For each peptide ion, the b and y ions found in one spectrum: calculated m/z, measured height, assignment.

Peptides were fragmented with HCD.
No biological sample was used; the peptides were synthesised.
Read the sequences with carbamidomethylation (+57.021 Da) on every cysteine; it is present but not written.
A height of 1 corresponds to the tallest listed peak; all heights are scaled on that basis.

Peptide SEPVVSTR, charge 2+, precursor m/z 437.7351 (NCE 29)
<peaks>
175.119 0.04 (y1)
217.082 0.16 (b2)
276.167 0.01 (y2)
314.135 0.01 (b3)
329.698 1.00 (y6^2)
363.199 0.10 (y3)
462.267 0.46 (y4)
561.336 0.17 (y5)
658.388 0.63 (y6)
</peaks>

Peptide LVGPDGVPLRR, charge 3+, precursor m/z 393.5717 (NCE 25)
<peaks>
175.119 0.01 (y1)
213.160 0.06 (b2)
270.181 0.01 (b3)
271.182 0.01 (y4^2)
320.716 0.01 (y5^2)
331.220 0.01 (y2)
349.227 0.13 (y6^2)
406.741 0.03 (y7^2)
455.267 0.06 (y8^2)
483.778 1.00 (y9^2)
533.312 0.20 (y10^2)
541.357 0.03 (y4)
697.447 0.01 (y6)
812.474 0.01 (y7)
909.526 0.01 (y8)
</peaks>

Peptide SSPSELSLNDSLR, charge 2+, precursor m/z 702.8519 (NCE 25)
<peaks>
175.071 0.02 (b2)
175.119 0.01 (y1)
272.124 0.01 (b3)
288.203 0.01 (y2)
359.156 0.01 (b4)
375.235 0.02 (y3)
459.256 0.01 (y8^2)
488.199 0.02 (b5)
490.262 0.02 (y4)
523.777 0.01 (y9^2)
567.293 0.01 (y10^2)
601.283 0.02 (b6)
604.305 0.06 (y5)
615.820 1.00 (y11^2)
659.336 0.03 (y12^2)
688.315 0.01 (b7)
717.389 0.06 (y6)
801.399 0.01 (b8)
804.421 0.20 (y7)
915.442 0.01 (b9)
917.505 0.12 (y8)
1030.469 0.01 (b10)
1046.548 0.05 (y9)
1117.501 0.01 (b11)
1133.580 0.05 (y10)
1230.632 0.04 (y11)
</peaks>

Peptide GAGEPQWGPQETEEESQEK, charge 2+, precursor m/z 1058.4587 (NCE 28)
<peaks>
276.155 0.02 (y2)
315.130 0.05 (b4)
491.246 0.06 (y4)
540.241 0.09 (b6)
620.289 0.03 (y5)
726.321 0.22 (b7)
749.331 0.03 (y6)
783.342 0.08 (b8)
788.842 0.06 (y13^2)
878.374 0.03 (y7)
901.397 1.00 (y15^2)
979.421 0.05 (y8)
994.429 0.02 (y17^2)
1108.464 0.04 (y9)
1333.575 0.22 (y11)
1390.597 0.48 (y12)
1576.676 0.13 (y13)
1704.735 0.03 (y14)
1801.787 0.03 (y15)
</peaks>

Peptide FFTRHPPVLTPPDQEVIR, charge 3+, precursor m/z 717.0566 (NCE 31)
<peaks>
175.119 0.07 (y1)
288.203 0.02 (y2)
295.144 0.02 (b2)
345.180 0.01 (b5^2)
387.271 0.03 (y3)
393.706 0.15 (b6^2)
428.730 0.12 (y7^2)
442.232 0.20 (b7^2)
477.256 1.00 (y8^2)
491.767 0.49 (b8^2)
516.314 0.02 (y4)
527.780 0.02 (y9^2)
548.309 0.24 (b9^2)
552.293 0.13 (b4)
598.832 0.07 (b10^2)
644.373 0.17 (y5)
647.359 0.02 (b11^2)
689.352 0.52 (b5)
730.909 0.13 (y13^2)
759.400 0.23 (y6)
786.405 0.02 (b6)
856.452 0.43 (y7)
928.013 0.04 (y16^2)
931.483 0.01 (b16^2)
953.505 0.79 (y8)
982.526 0.07 (b8)
1001.547 0.01 (y17^2)
1054.553 0.16 (y9)
1095.610 0.06 (b9)
1167.637 0.10 (y10)
1196.657 0.11 (b10)
1266.705 0.03 (y11)
</peaks>

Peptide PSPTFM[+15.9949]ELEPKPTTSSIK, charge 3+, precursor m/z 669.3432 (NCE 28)
<peaks>
147.113 0.08 (y1)
185.092 0.35 (b2)
260.197 0.02 (y2)
367.208 0.02 (y7^2)
479.782 0.14 (y9^2)
530.261 0.01 (b5)
600.845 0.02 (y11^2)
733.409 0.35 (y7)
738.884 0.07 (y13^2)
806.339 0.07 (b7)
812.419 0.23 (y14^2)
862.942 0.18 (y15^2)
911.469 1.00 (y16^2)
919.423 0.02 (b8)
954.985 0.27 (y17^2)
958.557 0.24 (y9)
1048.466 0.06 (b9)
1087.599 0.06 (y10)
1200.683 0.02 (y11)
</peaks>

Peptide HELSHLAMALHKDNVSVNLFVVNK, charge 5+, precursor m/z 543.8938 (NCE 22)
<peaks>
147.113 0.08 (y1)
230.150 0.10 (y4^2)
261.156 0.18 (y2)
303.684 0.17 (y5^2)
359.188 0.10 (b6^2)
360.224 0.48 (y3)
360.226 0.48 (y6^2)
394.706 0.08 (b7^2)
417.248 0.12 (y7^2)
459.293 0.89 (y4)
460.226 0.08 (b8^2)
466.782 0.07 (y8^2)
495.254 0.07 (b13^3)
495.745 0.30 (b9^2)
538.298 0.25 (y14^3)
552.287 0.08 (b10^2)
595.302 0.35 (b16^3)
606.361 1.00 (y5)
628.325 0.41 (b17^3)
666.339 0.94 (b18^3)
704.034 0.30 (b19^3)
719.445 0.21 (y6)
833.488 0.22 (y7)
</peaks>

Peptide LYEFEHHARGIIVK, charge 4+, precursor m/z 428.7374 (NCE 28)
<peaks>
147.113 0.24 (y1)
246.181 0.05 (y2)
277.155 0.07 (b2)
298.527 0.04 (y8^3)
344.214 0.04 (y9^3)
436.251 0.19 (y11^3)
447.288 0.14 (y8^2)
479.265 0.31 (y12^3)
515.817 0.25 (y9^2)
533.619 1.00 (y13^3)
580.338 0.16 (y10^2)
620.797 0.09 (b10^2)
653.873 0.59 (y11^2)
677.339 0.17 (b11^2)
718.394 0.21 (y12^2)
</peaks>

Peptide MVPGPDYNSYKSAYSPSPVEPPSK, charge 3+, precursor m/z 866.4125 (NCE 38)
<peaks>
147.113 0.03 (y1)
231.116 0.04 (b2)
234.145 0.06 (y2)
331.198 0.22 (y3)
377.211 0.07 (y7^2)
420.727 0.01 (y8^2)
428.250 1.00 (y4)
469.253 0.01 (y9^2)
557.293 0.05 (y5)
656.361 0.02 (y6)
753.414 0.13 (y7)
840.446 0.03 (y8)
937.499 0.08 (y9)
1024.531 0.04 (y10)
1085.494 0.01 (b20^2)
1187.594 0.02 (y11)
1258.631 0.01 (y12)
1345.663 0.02 (y13)
1473.758 0.01 (y14)
</peaks>